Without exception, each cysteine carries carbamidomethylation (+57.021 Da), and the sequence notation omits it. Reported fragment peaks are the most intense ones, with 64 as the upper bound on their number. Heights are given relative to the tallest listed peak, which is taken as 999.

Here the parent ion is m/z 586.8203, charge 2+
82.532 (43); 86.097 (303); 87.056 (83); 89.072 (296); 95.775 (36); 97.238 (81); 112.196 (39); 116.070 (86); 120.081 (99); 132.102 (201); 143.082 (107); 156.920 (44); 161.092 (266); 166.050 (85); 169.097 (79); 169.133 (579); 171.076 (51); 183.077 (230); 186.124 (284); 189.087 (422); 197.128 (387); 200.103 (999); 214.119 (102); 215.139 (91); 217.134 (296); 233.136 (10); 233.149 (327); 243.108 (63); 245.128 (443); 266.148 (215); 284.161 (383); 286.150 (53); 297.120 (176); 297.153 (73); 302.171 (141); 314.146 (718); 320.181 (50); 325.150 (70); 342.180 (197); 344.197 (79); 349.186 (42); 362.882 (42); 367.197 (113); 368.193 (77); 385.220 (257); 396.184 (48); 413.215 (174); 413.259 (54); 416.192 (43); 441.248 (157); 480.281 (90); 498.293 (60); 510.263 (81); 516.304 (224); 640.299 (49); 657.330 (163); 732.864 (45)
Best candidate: AQNVPFPVSTL, 99%
Molecular formula: C54H85N13O16 | Calculated monoisotopic mass: 1171.6237 Da | Precursor mass error: +2.0 ppm | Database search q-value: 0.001 | Protein: Alpha-2-HS-glycoprotein (Ahsg, P24090) | Position in protein: 188-198 | Cleavage: one end was not made by the enzyme | Order not shown by the fragments: A1-Q2, P7-V8
Fragment annotation: b2 200.103, b3 314.146, int(VP-CO) 169.133, int(PF) 245.128, int(ST) 189.087, int(VP) 197.128, int(PVS) 284.161, y2 233.149, imm(L/I) 86.097, int(PF-CO) 217.134, int(NV-CO) 186.124, int(ST-CO) 161.092, a4 385.220, b2-NH3 183.077, y5 516.304, int(PVS-H2O) 266.148, y1 132.102, int(PFP) 342.180, b3-NH3 297.120, b4 413.215, b6 657.330, int(VPFP) 441.248, y3-H2O 302.171, int(NV) 214.119, imm(F) 120.081, y2-H2O 215.139, imm(N) 87.056, b5 510.263, int(VPF) 344.197, int(QN) 243.108, y5-H2O 498.293, a3 286.150, int(ST-H2O) 171.076, y3 320.181, b4-NH3 396.184

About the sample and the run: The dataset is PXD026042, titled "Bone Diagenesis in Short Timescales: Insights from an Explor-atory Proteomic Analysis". Sampled organism(s): Rattus rattus. Bone decalcified in 10% formic acid; the insoluble pellet was extracted with guanidine hydrochloride, buffer-exchanged, reduced, alkylated, trypsin-digested and C18-desalted; nanoLC-MS/MS on a Q Exactive Plus with a top-10 DDA method. Experimental condition: material: limb bone; extract: acid-insoluble guanidine hydrochloride extract. The peptides result from digestion with trypsin.